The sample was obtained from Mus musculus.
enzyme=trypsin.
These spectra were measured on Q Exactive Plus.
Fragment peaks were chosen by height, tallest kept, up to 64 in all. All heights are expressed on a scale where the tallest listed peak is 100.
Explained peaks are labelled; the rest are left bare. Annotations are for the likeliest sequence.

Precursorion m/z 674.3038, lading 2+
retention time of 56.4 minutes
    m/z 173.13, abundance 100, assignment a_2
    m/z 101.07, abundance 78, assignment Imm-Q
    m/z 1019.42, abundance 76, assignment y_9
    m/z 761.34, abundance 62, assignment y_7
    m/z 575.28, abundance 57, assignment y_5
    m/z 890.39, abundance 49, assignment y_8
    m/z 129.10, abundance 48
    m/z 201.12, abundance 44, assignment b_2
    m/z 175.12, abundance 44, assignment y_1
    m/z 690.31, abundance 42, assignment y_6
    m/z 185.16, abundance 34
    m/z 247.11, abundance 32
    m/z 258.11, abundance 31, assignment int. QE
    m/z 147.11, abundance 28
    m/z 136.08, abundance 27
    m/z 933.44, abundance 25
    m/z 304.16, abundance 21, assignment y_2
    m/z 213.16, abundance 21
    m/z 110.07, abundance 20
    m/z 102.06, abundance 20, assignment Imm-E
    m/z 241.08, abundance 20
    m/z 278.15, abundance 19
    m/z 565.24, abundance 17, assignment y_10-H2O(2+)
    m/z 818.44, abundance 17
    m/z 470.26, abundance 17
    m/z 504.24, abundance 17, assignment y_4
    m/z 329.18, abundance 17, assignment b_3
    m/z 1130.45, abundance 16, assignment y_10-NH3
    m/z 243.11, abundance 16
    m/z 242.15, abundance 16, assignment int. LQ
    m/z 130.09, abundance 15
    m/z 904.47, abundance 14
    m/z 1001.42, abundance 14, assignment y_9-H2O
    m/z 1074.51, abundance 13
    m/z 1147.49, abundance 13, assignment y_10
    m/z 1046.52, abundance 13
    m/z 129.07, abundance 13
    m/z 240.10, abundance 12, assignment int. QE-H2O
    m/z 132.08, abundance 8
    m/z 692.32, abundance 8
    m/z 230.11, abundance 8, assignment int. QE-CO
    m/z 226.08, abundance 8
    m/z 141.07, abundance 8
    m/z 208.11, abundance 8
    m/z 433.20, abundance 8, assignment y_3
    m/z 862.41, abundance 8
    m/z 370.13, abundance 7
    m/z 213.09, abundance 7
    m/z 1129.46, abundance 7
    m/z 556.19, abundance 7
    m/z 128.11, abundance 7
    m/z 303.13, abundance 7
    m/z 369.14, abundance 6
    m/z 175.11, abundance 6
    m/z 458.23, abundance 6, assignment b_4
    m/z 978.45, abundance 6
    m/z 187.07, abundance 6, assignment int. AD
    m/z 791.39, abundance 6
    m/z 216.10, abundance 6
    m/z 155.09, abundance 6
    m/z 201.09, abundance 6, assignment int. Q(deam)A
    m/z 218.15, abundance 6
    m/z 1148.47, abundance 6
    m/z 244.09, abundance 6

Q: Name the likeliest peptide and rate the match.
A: SLQEQ(deam)ADAAEER - near certain, 99%

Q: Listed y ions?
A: y1, y2, y3, y4, y5, y6, y7, y8, y9 and y10.

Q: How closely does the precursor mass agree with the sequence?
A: From the calculated m/z, 674.3048, an error of -1.5 ppm follows.

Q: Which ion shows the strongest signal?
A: m/z 173.13: a_2, the first 2 residues (SL), charge 1+, minus CO.